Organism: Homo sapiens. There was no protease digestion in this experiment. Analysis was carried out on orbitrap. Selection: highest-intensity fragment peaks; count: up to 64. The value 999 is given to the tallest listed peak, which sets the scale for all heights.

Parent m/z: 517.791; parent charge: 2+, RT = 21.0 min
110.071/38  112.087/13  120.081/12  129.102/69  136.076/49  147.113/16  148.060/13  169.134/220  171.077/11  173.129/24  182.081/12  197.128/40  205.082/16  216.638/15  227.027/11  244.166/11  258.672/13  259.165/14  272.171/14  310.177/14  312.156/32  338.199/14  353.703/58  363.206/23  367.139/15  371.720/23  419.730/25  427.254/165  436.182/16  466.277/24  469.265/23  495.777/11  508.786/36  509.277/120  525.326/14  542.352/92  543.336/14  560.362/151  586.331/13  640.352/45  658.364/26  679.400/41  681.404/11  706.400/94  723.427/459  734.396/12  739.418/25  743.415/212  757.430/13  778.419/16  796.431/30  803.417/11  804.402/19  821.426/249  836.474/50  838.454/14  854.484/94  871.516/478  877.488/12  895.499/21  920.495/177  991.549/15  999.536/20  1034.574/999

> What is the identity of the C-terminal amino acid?
Tyrosine, Y.

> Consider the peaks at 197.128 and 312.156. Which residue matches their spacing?
Measured gap 115.028 versus residue mass 115.027: a match to aspartate (D).

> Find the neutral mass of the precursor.
1033.567 Da, which is the difference m/z − 1.00728 multiplied by 2.

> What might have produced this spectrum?
PVDTRRKY
Estimated confidence: almost certain, 99%

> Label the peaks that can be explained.
112.087 = imm R-NH3 | 136.076 = imm Y | 169.134 = a2 | 182.081 = y1 | 197.128 = b2 | 310.177 = y2 | 312.156 = b3 | 353.703 = y5-NH3++ | 363.206 = b6++ | 419.730 = y6++ | 427.254 = b7++ | 466.277 = y3 | 469.265 = y7++ | 508.786 = p-H2O++ | 509.277 = p-NH3++ | 542.352 = int(TRRK) | 706.400 = y5-NH3 | 723.427 = y5 | 821.426 = y6-NH3 | 836.474 = b7-NH3 | 838.454 = y6 | 920.495 = y7-NH3 | 1034.574 = p

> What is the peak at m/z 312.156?
m/z 312.156 is due to b3, that is, the first 3 residues (PVD), charge 1+.

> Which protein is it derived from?
1-phosphatidylinositol 4,5-bisphosphate phosphodiesterase beta-3 (PLCB3, Q01970), residues 755 to 762.

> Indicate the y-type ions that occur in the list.
y1, y2, y3, y5, y6 and y7.

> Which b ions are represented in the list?
b2, b3, b6 and b7.